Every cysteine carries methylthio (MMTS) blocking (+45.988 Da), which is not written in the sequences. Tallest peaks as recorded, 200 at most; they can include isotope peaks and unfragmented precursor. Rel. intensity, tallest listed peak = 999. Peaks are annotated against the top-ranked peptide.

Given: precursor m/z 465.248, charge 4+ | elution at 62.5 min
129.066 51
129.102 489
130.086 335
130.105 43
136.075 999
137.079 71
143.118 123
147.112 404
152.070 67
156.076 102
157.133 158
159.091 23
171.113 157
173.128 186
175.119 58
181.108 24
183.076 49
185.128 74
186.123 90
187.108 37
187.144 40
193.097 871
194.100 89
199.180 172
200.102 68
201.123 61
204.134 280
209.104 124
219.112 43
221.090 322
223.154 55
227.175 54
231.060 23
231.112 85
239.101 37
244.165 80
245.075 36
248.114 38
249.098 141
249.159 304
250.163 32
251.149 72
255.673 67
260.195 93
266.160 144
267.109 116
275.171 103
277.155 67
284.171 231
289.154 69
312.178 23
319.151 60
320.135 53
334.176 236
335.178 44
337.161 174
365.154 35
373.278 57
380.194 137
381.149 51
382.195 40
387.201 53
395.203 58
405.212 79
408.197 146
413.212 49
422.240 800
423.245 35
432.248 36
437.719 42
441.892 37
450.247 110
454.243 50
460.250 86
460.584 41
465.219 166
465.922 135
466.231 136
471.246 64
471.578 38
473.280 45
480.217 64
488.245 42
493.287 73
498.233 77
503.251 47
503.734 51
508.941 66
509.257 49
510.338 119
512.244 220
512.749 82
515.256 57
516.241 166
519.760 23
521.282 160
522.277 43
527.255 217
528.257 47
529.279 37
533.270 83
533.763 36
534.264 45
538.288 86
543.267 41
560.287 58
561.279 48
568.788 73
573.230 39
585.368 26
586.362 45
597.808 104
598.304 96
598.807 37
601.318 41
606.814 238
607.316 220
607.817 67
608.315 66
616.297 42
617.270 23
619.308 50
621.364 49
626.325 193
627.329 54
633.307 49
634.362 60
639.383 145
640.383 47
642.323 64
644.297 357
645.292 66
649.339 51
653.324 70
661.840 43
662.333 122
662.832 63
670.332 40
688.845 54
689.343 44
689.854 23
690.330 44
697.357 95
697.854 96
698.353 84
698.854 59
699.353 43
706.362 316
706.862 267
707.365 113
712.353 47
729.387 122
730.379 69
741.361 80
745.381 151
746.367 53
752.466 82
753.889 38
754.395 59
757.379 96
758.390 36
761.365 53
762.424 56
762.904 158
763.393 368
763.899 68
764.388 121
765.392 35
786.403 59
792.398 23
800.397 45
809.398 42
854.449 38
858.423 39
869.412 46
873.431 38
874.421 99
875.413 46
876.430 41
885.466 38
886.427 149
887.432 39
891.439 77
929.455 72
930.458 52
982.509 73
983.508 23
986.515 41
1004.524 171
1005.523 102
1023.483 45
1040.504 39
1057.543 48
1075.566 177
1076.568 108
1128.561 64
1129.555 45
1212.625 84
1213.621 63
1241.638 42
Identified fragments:
147.112,y1 +K
284.171,y2 +H
413.212,y3 +E
527.255,y4 +N
626.325,y5 +V
763.393,y6 +H
382.195,y6++
891.439,y7 +Q
1004.524,y8 +L
1075.566,y9 +A
538.288,y9++
1212.625,y10 +H
606.814,y10++
706.362,y12++ +AQ
471.246,y12+++
762.904,y13++ +I
508.941,y13+++
171.113,b2 +IG
334.176,b3 +Y
854.449,b8
129.102,y1-H2O
130.086,y1-NH3
266.160,y2-H2O
395.203,y3-H2O
745.381,y6-H2O
746.367,y6-NH3
873.431,y7-H2O
874.421,y7-NH3
986.515,y8-H2O
1057.543,y9-H2O
529.279,y9-H2O++
597.808,y10-H2O++
661.840,y11-H2O++
662.333,y11-NH3++
697.357,y12-H2O++
697.854,y12-NH3++
754.395,y13-NH3++
143.118,a2
337.161,int AQH
381.149,int NEH
405.212,int GYIA
408.197,int AQHA
450.247,int IAQH
480.217,int HVNE
136.075,imm. Y
130.105,y1-H2O isotope
137.079,imm. Y isotope
335.178,b3 isotope
471.578,y12+++ isotope
528.257,y4 isotope
607.316,y10++ isotope
607.817,y10++ 2nd isotope
608.315,y10++ 3rd isotope
627.329,y5 isotope
662.832,y11-NH3++ isotope
698.353,y12-NH3++ isotope
698.854,y12-NH3++ 2nd isotope
699.353,y12-NH3++ 3rd isotope
706.862,y12++ isotope
707.365,y12++ 2nd isotope
1005.523,y8 isotope
1076.568,y9 isotope
1213.621,y10 isotope
Proposed sequence: IGYIAQHALQHVNEHK
Probability correct: 0.99
Calculated monoisotopic mass: 1856.9646 Da
Matched intensity: 43%
Bonds covered: 13 of 15
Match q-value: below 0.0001

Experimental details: Sample species: Saccharomyces cerevisiae. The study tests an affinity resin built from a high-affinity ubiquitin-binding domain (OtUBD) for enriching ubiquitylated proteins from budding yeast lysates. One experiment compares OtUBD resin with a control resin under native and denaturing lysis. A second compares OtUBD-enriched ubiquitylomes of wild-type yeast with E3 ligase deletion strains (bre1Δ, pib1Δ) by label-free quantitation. Experimental condition: material: whole cell lysate, affinity pulldown eluate; medium: YPD; time: mid-exponential phase. The protein sample was treated with trypsin for digestion. Mass spectrometer: Q Exactive.